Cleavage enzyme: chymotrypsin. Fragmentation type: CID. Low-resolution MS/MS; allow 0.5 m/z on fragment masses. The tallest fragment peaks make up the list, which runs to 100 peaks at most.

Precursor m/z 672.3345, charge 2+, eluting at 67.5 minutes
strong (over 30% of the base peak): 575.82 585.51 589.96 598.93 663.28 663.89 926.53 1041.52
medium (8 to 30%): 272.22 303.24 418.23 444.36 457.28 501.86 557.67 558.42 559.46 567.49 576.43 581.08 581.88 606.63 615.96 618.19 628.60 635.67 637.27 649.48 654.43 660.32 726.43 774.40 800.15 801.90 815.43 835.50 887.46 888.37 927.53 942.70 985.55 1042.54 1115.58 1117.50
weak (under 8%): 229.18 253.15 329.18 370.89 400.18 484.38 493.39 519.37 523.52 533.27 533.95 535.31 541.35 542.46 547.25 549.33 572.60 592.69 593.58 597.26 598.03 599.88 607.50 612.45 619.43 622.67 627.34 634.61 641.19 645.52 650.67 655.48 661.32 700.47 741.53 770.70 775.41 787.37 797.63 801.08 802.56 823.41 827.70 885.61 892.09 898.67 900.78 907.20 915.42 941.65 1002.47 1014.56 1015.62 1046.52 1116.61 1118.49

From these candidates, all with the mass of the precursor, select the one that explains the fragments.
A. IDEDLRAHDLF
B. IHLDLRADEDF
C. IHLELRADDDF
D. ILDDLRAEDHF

Best fit: D
Matches among the b and y ions: 7 for A, 4 for B, 7 for C and 18 for D.

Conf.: 99%
Marked peaks: 303.24 [y2]; 400.18 [y3-H2O]; 418.23 [y3]; 444.36 [y7^2]; 457.28 [b4]; 501.86 [y8^2]; 547.25 [y4]; 559.46 [y9^2]; 589.96 [b10^2]; 615.96 [y10^2]; 618.19 [y5]; 663.28 [precursor-H2O^2]; 726.43 [b6]; 774.40 [y6]; 775.41 [y6 13C]; 797.63 [b7]; 887.46 [y7]; 888.37 [y7 13C]; 926.53 [b8]; 927.53 [b8 13C]; 1002.47 [y8]; 1041.52 [b9]; 1042.54 [b9 13C]; 1117.50 [y9]; 1118.49 [y9 13C]